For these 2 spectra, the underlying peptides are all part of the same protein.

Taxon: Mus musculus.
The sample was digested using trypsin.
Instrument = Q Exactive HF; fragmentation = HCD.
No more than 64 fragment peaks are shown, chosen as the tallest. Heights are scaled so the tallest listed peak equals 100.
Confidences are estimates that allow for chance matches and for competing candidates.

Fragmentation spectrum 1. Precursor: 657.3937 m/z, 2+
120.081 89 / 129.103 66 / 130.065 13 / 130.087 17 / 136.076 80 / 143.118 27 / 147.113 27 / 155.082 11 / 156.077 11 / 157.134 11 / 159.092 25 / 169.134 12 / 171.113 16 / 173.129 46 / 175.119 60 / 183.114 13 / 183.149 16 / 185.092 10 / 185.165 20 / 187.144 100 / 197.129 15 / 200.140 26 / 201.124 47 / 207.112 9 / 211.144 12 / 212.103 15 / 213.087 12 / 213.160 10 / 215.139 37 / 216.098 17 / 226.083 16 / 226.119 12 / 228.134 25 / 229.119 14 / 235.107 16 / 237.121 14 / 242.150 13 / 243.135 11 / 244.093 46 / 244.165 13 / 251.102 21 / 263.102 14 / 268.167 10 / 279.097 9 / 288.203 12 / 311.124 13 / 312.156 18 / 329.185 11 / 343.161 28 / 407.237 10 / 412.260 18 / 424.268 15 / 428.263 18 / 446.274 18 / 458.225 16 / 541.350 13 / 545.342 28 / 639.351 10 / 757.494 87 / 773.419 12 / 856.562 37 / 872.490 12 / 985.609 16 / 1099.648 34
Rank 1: TLNEVVIVSAIR
ID confidence: 0.99
Could also be: none in contention
Marked peaks: 175.119 y1 | 288.203 y2 | 446.274 y4 | 545.342 y5 | 757.494 y7 | 856.562 y8 | 985.609 y9 | 1099.648 y10 | 215.139 b2 | 329.185 b3 | 458.225 b4 | 428.263 y4-18 | 197.129 b2-18 | 312.156 b3-17 | 187.144 a2 | 343.161 int(NEV)

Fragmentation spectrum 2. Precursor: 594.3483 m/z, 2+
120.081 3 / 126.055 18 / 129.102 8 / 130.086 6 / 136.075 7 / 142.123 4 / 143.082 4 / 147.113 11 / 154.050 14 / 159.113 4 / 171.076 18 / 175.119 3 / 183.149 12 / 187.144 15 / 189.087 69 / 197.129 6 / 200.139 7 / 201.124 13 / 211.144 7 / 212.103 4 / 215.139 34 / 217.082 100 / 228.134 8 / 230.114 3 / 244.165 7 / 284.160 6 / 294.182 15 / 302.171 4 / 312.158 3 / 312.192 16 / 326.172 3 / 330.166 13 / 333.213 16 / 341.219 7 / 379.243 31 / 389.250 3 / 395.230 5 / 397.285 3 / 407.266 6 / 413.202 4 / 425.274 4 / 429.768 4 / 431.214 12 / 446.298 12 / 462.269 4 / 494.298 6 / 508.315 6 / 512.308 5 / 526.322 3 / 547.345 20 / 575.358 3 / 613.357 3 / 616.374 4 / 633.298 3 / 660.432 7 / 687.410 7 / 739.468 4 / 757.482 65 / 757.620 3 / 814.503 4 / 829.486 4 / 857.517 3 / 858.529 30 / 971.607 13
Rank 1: SEITPITISVK
ID confidence: 0.99
Could also be: none in contention
Marked peaks: 147.113 y1 | 333.213 y3 | 446.298 y4 | 547.345 y5 | 660.432 y6 | 757.482 y7 | 379.243 y7^2 | 858.529 y8 | 429.768 y8^2 | 971.607 y9 | 217.082 b2 | 330.166 b3 | 431.214 b4 | 129.102 y1-18 | 130.086 y1-17 | 739.468 y7-18 | 312.158 b3-18 | 413.202 b4-18 | 189.087 a2 | 302.171 a3 | 183.149 int(PI-28) | 187.144 int(IT-28) | 197.129 int(IT-18) | 201.124 int(IS) | 211.144 int(PI) | 215.139 int(IT) | 294.182 int(ITP-18) | 312.192 int(ITP) | 425.274 int(ITPI) | 512.308 int(PITIS)

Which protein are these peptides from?
Acetyl-CoA acetyltransferase, mitochondrial (Acat1, Q8QZT1).

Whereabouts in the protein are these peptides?
TLNEVVIVSAIR (35-46), SEITPITISVK (230-240).

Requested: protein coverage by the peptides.
A total of 23 of 424 residues (5%).